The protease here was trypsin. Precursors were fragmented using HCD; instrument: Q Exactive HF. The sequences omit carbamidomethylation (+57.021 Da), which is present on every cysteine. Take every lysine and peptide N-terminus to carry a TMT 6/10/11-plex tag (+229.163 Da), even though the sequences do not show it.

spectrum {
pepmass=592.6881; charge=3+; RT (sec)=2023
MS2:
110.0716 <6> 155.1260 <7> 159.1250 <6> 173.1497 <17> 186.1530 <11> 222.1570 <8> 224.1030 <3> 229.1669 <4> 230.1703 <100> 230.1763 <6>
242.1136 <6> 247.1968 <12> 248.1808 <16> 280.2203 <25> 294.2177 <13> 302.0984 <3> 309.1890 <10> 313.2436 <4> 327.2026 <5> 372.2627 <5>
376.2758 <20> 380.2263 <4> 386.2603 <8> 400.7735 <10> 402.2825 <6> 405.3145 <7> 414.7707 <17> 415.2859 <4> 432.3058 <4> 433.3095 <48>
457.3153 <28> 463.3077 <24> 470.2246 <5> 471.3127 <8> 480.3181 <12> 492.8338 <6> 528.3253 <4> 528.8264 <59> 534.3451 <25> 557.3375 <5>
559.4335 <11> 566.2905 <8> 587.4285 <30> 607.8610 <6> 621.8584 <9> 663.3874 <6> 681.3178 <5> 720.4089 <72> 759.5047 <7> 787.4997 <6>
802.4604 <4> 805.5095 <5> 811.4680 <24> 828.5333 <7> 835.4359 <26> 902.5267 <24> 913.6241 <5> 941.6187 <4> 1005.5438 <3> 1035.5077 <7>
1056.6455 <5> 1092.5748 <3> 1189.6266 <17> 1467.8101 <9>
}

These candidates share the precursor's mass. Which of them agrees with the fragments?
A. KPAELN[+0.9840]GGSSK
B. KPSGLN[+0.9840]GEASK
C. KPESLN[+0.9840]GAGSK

KPSGLN[+0.9840]GEASK, choice B. Series b and y, matched ions: 6 for A, 20 for B and 6 for C.

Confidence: 0.99
Marked peaks: y1 (376.2758) | y2 (463.3077) | y3 (534.3451) | y4 (663.3874) | y5 (720.4089) | y6 (835.4359) | y8 (1005.5438) | y9 (1092.5748) | y10 (1189.6266) | b1 (587.4285) | b1++ (294.2177) | b3++ (386.2603) | b4 (828.5333) | b4++ (414.7707) | b5 (941.6187) | b5++ (471.3127) | b6 (1056.6455) | b6++ (528.8264) | b7++ (557.3375) | b8++ (621.8584) | a1 (559.4335) | a5 (913.6241) | int(PSG-H2O) (224.1030) | int(PSG) (242.1136) | int(N[+0.9840]GE) (302.0984) | int(PSGLN[+0.9840]) (470.2246) | cleaved tag (230.1703)